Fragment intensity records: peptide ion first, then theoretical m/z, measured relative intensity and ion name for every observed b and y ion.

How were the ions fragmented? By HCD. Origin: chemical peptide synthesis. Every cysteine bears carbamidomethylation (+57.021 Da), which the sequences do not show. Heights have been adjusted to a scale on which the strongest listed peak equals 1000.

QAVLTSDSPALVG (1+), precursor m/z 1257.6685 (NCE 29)
(200.103 260) [b2+]
(299.171 920) [b3+]
(412.255 490) [b4+]
(456.282 1000) [y5+]
(513.303 390) [b5+]
(543.314 230) [y6+]
(600.335 140) [b6+]
(715.362 440) [b7+]
(802.394 810) [b8+]
(846.420 160) [y9+]
(899.447 120) [b9+]
(959.504 110) [y10+]
(970.484 710) [b10+]
(1083.568 680) [b11+]
(1182.636 520) [b12+]

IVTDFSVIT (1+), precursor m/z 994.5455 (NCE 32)
(213.160 1000) [b2+]
(233.150 81) [y2+]
(314.207 297) [b3+]
(429.234 784) [b4+]
(576.303 392) [b5+]
(663.335 865) [b6+]
(762.403 270) [b7+]
(875.487 41) [b8+]

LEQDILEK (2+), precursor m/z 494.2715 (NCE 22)
(147.113 50) [y1+]
(243.134 590) [b2+]
(276.155 50) [y2+]
(371.193 50) [b3+]
(373.208 80) [y6++]
(389.239 60) [y3+]
(437.729 40) [y7++]
(486.219 20) [b4+]
(502.324 40) [y4+]
(599.304 40) [b5+]
(617.350 140) [y5+]
(712.388 20) [b6+]
(745.409 1000) [y6+]
(841.430 20) [b7+]
(874.452 270) [y7+]

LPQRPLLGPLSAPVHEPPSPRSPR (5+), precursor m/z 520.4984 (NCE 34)
(175.119 20) [y1+]
(211.144 100) [b2+]
(248.156 10) [b4++]
(272.172 10) [y2+]
(296.682 120) [b5++]
(353.224 100) [b6++]
(359.204 20) [y3+]
(387.204 270) [y10+++]
(398.725 30) [y7++]
(409.766 10) [b7++]
(420.227 20) [y11+++]
(438.277 30) [b8++]
(447.251 1000) [y8++]
(452.577 410) [y12+++]
(476.257 100) [y13+++]
(486.803 100) [b9++]
(495.304 50) [b4+]
(505.267 120) [y14+++]
(511.773 200) [y9++]
(542.962 80) [y15+++]
(575.313 110) [y16+++]
(580.302 450) [y10++]
(586.861 10) [b11++]
(592.357 110) [b5+]
(594.320 100) [y17+++]
(629.836 150) [y11++]
(678.363 980) [y12++]
(705.441 160) [b6+]
(713.881 150) [y13++]
(757.397 350) [y14++]
(796.442 10) [y7+]
(813.939 80) [y15++]
(818.525 40) [b7+]
(862.466 20) [y16++]
(875.546 70) [b8+]
(890.976 20) [y17++]
(893.495 110) [y8+]
(972.599 20) [b9+]

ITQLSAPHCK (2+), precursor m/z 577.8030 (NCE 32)
(147.113 60) [y1+]
(215.139 210) [b2+]
(306.650 20) [y5++]
(307.143 280) [y2+]
(343.198 250) [b3+]
(350.166 10) [y6++]
(406.708 30) [y7++]
(444.202 170) [y3+]
(456.282 40) [b4+]
(470.737 110) [y8++]
(521.261 290) [y9++]
(541.255 870) [y4+]
(612.292 210) [y5+]
(614.351 10) [b6+]
(699.324 1000) [y6+]
(812.408 760) [y7+]
(848.462 20) [b8+]
(940.467 300) [y8+]
(1008.493 20) [b9+]
(1041.515 180) [y9+]

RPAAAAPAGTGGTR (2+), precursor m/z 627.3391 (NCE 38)
(175.119 270) [y1+]
(254.161 30) [b2+]
(318.185 40) [b7++]
(358.688 20) [y8++]
(382.214 70) [b9++]
(390.210 40) [y4+]
(432.738 20) [b10++]
(467.272 50) [b5+]
(491.257 20) [y5+]
(538.310 240) [b6+]
(548.279 30) [y6+]
(549.289 40) [y13++]
(619.316 1000) [y7+]
(706.399 90) [b8+]
(716.369 400) [y8+]
(763.421 90) [b9+]
(787.406 130) [y9+]
(858.443 140) [y10+]
(864.469 80) [b10+]
(921.490 60) [b11+]
(929.480 190) [y11+]
(978.512 80) [b12+]
(1000.517 150) [y12+]
(1079.559 90) [b13+]
(1097.570 750) [y13+]

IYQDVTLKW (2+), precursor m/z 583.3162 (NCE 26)
(205.097 320) [y1+]
(277.155 420) [b2+]
(333.192 240) [y2+]
(405.213 110) [b3+]
(445.243 150) [y7++]
(446.276 70) [y3+]
(520.240 80) [b4+]
(526.774 180) [y8++]
(547.324 170) [y4+]
(619.309 60) [b5+]
(646.392 110) [y5+]
(720.356 90) [b6+]
(761.419 390) [y6+]
(833.440 90) [b7+]
(889.478 1000) [y7+]
(961.535 70) [b8+]
(1052.541 490) [y8+]

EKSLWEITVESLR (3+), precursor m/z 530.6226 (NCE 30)
(175.119 160) [y1+]
(258.145 30) [b2+]
(288.203 80) [y2+]
(302.177 40) [y5++]
(352.701 40) [y6++]
(375.235 300) [y3+]
(387.195 80) [b6++]
(504.278 910) [y4+]
(603.346 640) [y5+]
(644.340 70) [b5+]
(704.394 1000) [y6+]
(773.383 260) [b6+]
(817.478 230) [y7+]
(886.467 80) [b7+]
(946.520 30) [y8+]
(987.515 30) [b8+]

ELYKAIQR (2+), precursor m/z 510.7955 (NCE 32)
(175.119 110) [y1+]
(243.134 240) [b2+]
(303.178 90) [y2+]
(308.200 160) [y5++]
(389.732 310) [y6++]
(406.197 20) [b3+]
(416.262 270) [y3+]
(446.274 150) [y7++]
(487.299 1000) [y4+]
(605.329 30) [b5+]
(615.394 590) [y5+]
(778.457 660) [y6+]
(891.541 30) [y7+]

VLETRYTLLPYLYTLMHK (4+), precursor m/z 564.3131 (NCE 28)
(147.113 50) [y1+]
(213.160 280) [b2+]
(284.172 90) [y2+]
(315.176 30) [y5++]
(342.202 20) [b3+]
(389.207 40) [y9+++]
(396.707 130) [y6++]
(415.212 90) [y3+]
(432.235 20) [b7++]
(453.249 70) [y7++]
(488.777 70) [b8++]
(528.296 120) [y4+]
(545.319 110) [b9++]
(583.307 1000) [y9++]
(593.845 110) [b10++]
(629.344 310) [y5+]
(638.350 90) [y15+++]
(639.849 100) [y10++]
(675.377 80) [b11++]
(681.364 590) [y16+++]
(696.391 10) [y11++]
(719.059 290) [y17+++]
(731.919 20) [b12++]
(792.407 580) [y6+]
(863.462 30) [b7+]
(905.491 260) [y7+]
(906.497 130) [y14++]
(976.546 120) [b8+]
(1068.555 120) [y8+]
(1089.630 160) [b9+]
(1165.607 350) [y9+]
(1349.746 20) [b11+]

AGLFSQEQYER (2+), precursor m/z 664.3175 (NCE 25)
(129.066 20) [b2+]
(175.119 120) [y1+]
(242.150 640) [b3+]
(304.162 110) [y2+]
(389.218 140) [b4+]
(426.696 40) [y6++]
(467.225 200) [y3+]
(470.212 50) [y7++]
(476.250 70) [b5+]
(543.746 390) [y8++]
(595.283 210) [y4+]
(600.288 140) [y9++]
(604.309 50) [b6+]
(628.799 40) [y10++]
(724.326 350) [y5+]
(733.352 40) [b7+]
(852.385 320) [y6+]
(861.410 30) [b8+]
(939.417 1000) [y7+]
(1024.473 20) [b9+]
(1086.485 410) [y8+]
(1153.516 10) [b10+]
(1199.569 10) [y9+]

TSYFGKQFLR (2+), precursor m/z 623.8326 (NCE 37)
(175.119 240) [y1+]
(189.087 190) [b2+]
(288.203 60) [y2+]
(346.216 40) [y5++]
(352.150 50) [b3+]
(374.727 90) [y6++]
(435.271 150) [y3+]
(448.261 270) [y7++]
(529.793 110) [y8++]
(563.330 310) [y4+]
(573.309 80) [y9++]
(691.425 160) [y5+]
(748.446 1000) [y6+]
(895.515 690) [y7+]
(1058.578 220) [y8+]
(1145.610 40) [y9+]

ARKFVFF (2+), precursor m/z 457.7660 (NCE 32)
(166.086 750) [y1+]
(228.146 60) [b2+]
(252.158 60) [b4++]
(301.692 120) [b5++]
(313.155 560) [y2+]
(344.197 40) [y5++]
(356.240 100) [b3+]
(375.227 210) [b6++]
(503.309 440) [b4+]
(602.377 1000) [b5+]
(687.386 20) [y5+]
(749.446 440) [b6+]